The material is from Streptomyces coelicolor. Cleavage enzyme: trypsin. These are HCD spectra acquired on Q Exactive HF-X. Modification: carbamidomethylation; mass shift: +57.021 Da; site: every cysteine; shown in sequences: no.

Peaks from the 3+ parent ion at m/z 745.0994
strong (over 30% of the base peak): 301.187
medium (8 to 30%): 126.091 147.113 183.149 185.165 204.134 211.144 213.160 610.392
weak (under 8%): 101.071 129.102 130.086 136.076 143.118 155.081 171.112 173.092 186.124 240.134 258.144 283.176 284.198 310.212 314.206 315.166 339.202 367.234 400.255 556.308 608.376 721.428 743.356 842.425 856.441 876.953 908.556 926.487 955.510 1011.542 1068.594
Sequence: IVTAAEQELLSK(ac)GLQPLVPGK
Estimated probability: 0.99
Modifications: acetylation on K12
Molecular formula: C101H173N25O31
Error: +1.5 ppm
Backbone bonds with an ion: 11 of 20
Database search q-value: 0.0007
Protein: Pyruvate kinase (pyk2, Q9L299)
Protein positions: 328-348
Protein's organism: Streptomyces coelicolor
Precursor neutral mass: 2232.276 Da
Order not fixed by the main ion series: I1-V2, A4-E8, S11-K12, G13-Q15, P16-L17
Assigned peaks:
101.071 Imm-Q
126.091 Imm-K(ac)-NH3
129.102 y1-H2O
130.086 y1-NH3
143.118 Imm-K(ac)
147.113 y1
155.081 internal-PG
171.112 internal-GL
173.092 internal-TA
183.149 internal-PL-CO
185.165 a2
186.124 y2-H2O
204.134 y2
211.144 internal-PL
213.160 b2
240.134 internal-SK(ac)-H2O
258.144 internal-SK(ac)
283.176 y3-H2O
301.187 y3
310.212 internal-PLV
314.206 b3
315.166 internal-SK(ac)G
339.202 internal-LQP
367.234 b4-H2O
400.255 y4
610.392 y6
721.428 y7-NH3
842.425 b8
908.556 y9
955.510 b9
1068.594 b10